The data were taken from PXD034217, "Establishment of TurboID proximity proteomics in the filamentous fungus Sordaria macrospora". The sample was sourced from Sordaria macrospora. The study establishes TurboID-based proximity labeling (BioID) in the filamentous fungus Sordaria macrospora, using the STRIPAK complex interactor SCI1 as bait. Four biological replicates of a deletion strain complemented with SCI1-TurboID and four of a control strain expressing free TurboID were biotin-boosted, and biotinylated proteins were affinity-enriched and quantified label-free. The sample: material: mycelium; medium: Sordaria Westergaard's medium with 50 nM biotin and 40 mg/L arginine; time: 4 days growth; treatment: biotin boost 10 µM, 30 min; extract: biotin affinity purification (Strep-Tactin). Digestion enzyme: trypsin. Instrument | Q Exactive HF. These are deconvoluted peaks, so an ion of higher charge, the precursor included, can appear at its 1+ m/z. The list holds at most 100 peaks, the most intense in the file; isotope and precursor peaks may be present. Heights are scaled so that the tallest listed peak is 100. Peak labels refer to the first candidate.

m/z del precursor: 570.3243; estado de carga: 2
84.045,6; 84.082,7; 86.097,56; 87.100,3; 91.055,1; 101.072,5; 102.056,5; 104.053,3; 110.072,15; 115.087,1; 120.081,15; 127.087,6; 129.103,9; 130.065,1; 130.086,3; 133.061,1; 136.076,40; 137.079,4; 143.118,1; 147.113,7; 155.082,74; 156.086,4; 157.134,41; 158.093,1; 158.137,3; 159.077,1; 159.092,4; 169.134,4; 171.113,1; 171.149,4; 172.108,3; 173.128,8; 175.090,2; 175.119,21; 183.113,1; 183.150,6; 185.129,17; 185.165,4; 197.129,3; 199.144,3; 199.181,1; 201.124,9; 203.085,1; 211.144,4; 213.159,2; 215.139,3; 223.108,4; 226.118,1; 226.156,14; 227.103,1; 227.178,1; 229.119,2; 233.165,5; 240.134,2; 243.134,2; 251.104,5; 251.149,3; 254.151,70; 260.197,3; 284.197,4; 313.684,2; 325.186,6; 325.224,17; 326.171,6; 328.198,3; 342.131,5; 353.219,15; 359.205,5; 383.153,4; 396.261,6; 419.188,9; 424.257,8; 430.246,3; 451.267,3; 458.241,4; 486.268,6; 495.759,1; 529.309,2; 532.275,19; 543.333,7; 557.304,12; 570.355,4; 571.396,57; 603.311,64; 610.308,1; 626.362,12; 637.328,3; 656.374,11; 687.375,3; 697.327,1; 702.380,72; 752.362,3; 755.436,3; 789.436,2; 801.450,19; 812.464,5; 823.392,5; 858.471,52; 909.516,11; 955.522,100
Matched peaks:
* 84.05 = imm(E-H2O)
* 86.10 = imm(L/I)
* 87.10 = imm(L/I) iso1
* 102.06 = imm(E)
* 127.09 = int. PG-CO
* 143.12 = int. VA-CO
* 155.08 = int. PG
* 156.09 = int. PG iso1
* 157.13 = a2
* 158.09 = y1-NH3
* 158.14 = a2 iso1
* 171.11 = int. VA
* 171.15 = int. VV-CO
* 175.12 = y1
* 183.15 = int. LP-CO
* 185.13 = b2
* 199.14 = int. VV
* 201.12 = int. LS(fo)-CO
* 211.14 = int. LP
* 229.12 = int. LS(fo)
* 254.15 = int. PGV
* 284.20 = int. VAL
* 353.22 = int. PGVV
* 419.19 = y3
* 424.26 = int. PGVVA
* 532.28 = y4
* 603.31 = y5
* 702.38 = y6
* 801.45 = y7
* 858.47 = y8
* 955.52 = y9
ID: ALPGVVALS(fo)ER
Match probability: 90%
PTMs: formylation on S9; Calculated mass: 1138.6346 Da; Mass error: -0.5 ppm; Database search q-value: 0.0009; Neutral mass: 1138.634 Da; Order taken from the database: A1-L2, S9-E10